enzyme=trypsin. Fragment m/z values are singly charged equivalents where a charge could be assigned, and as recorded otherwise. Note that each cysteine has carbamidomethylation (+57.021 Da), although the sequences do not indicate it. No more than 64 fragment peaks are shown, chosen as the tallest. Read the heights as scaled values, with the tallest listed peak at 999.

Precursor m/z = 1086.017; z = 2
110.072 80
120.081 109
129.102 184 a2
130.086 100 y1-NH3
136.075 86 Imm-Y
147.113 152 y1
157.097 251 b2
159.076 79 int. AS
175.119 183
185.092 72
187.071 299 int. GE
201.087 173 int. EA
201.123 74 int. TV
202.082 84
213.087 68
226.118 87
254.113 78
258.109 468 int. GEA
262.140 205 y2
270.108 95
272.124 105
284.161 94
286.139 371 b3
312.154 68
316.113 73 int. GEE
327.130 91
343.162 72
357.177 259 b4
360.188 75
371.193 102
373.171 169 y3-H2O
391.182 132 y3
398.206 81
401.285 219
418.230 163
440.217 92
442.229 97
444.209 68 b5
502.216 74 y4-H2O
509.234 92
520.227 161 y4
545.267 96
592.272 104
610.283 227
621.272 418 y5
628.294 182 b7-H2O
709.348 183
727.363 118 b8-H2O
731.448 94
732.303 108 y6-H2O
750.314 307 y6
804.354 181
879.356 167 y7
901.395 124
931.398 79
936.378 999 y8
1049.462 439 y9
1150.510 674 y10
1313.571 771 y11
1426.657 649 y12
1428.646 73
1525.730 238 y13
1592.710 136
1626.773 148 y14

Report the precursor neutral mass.
2170.019 Da, calculated as (m/z − 1.00728) × 2.

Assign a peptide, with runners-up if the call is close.
VGEASTTVLYTIGEETEEDK (0.99)

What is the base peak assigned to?
The signal at m/z 936.378 corresponds to y8, namely the last 8 residues (GEETEEDK), charge 1+.

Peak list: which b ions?
b2, b3, b4 and b5.

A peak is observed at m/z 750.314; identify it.
It is y6 at m/z 750.314: the last 6 residues (ETEEDK), charge 1+.